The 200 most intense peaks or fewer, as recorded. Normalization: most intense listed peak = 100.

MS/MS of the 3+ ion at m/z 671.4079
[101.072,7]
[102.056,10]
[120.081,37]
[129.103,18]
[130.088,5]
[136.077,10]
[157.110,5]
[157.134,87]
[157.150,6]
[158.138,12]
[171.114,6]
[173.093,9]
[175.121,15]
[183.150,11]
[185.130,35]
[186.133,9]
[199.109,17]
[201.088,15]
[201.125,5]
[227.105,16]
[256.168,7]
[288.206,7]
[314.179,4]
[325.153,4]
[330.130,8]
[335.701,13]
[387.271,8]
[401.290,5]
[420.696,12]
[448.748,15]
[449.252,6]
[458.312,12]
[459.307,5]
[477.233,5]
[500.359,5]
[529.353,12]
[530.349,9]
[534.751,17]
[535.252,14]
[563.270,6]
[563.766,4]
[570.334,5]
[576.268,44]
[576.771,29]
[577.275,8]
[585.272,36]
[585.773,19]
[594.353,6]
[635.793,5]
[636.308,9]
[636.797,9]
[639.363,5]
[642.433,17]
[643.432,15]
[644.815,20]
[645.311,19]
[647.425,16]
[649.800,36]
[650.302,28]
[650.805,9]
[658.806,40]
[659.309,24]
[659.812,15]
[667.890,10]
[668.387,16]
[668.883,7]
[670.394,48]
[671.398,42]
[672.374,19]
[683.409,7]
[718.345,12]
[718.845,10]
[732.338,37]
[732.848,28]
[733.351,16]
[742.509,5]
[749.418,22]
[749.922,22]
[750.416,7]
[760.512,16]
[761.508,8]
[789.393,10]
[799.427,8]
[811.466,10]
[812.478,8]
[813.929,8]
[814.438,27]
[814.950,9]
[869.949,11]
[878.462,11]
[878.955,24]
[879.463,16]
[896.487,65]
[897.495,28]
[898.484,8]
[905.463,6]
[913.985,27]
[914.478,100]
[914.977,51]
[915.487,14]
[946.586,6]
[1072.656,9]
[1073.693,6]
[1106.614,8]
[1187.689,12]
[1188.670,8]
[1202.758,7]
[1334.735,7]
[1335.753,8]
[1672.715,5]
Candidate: KLAEQLQPGTSVLFVLIR (0.90)
Mods: none
Formula: C93H158N24O25
Intensity explained: 8%
Backbone bonds with an ion: 9 of 17
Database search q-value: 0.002
Protein match: DUF1269 domain-containing protein (C3Y92_15090, A0A4P6HMQ2)
Protein positions: 106-123
Stretches of unproven order: K1-Q5, P8-V12
Fragment ions: 120.081 immonium F, 760.512 y6, 647.425 y5, 175.121 y1, 811.466 b7, 102.056 immonium E, 683.409 b6, 288.206 y2, 101.072 immonium Q, 157.110 y1-H2O, 401.290 y3, 570.334 b5, 500.359 y4
Probably co-isolated: AIAEEYFDSDKVLAGLLR, 3+, precursor 670.70. Ions: 185.130 b2, 256.168 b3, 458.312 y4, 529.353 y5, 642.433 y6

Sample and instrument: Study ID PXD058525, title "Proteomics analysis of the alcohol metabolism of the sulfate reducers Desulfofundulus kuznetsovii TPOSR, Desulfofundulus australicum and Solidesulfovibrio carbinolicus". Experimental condition: material: cells; genotype: wild type; treatment: electron donor: methanol; dose: 20 mM; medium: sulfate basal medium with cobalt and vitamin B12; time: mid-exponential phase. Proteolysis: trypsin. Acquired on Orbitrap Exploris 480 with HCD.